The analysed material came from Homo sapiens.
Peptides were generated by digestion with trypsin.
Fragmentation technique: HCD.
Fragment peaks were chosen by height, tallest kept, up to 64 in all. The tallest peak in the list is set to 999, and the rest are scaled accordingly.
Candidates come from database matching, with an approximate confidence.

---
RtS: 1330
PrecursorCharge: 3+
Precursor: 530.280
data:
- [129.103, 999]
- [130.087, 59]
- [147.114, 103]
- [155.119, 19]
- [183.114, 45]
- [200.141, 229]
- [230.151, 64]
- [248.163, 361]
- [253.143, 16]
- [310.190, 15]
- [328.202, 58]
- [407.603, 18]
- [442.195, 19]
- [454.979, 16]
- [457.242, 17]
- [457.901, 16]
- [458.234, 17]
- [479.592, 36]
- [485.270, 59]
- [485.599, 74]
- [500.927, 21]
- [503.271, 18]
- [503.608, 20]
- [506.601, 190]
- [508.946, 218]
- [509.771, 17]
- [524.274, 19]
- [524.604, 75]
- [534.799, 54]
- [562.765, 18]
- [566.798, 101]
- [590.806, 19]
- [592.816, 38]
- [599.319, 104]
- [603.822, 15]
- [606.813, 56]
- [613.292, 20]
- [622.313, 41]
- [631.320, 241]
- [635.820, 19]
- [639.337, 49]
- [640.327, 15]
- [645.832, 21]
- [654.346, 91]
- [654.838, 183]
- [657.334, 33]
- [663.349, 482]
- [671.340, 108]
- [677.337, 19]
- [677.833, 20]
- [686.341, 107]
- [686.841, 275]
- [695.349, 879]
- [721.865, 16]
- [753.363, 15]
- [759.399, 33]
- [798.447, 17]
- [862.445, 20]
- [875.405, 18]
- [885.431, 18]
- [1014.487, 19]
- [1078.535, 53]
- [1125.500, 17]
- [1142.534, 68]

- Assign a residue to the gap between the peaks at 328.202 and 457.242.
  The separation is 129.040, consistent with glutamate (E) at residue mass 129.043.

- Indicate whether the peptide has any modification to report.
  Yes. On the peptide: oxidation on M9.

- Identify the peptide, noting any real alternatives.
  AKQENRPQM[+15.9949]LETK (99%)

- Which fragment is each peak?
  129.103: y1-H2O, 695.349: y11++, 663.349: y11-CH4SO++, 248.163: y2, 686.841: y11-NH3++, 631.320: y10++, 200.141: b2, 508.946: parent-CH4SO+++, 506.601: y12+++, 671.340: b11++, 686.341: y11-H2O++, 599.319: y10-CH4SO++, 147.114: y1, 566.798: y9++, 524.604: parent-NH3+++, 230.151: y2-H2O, 130.087: y1-NH3, 328.202: b3, 606.813: b10++, 534.799: y9-CH4SO++, 183.114: b2-NH3, 622.313: y10-H2O++, 759.399: y12++, 862.445: y7, 524.274: parent-H2O+++, 457.242: b4, 509.771: y8++, 798.447: y7-CH4SO, 721.865: b12++, 310.190: b3-H2O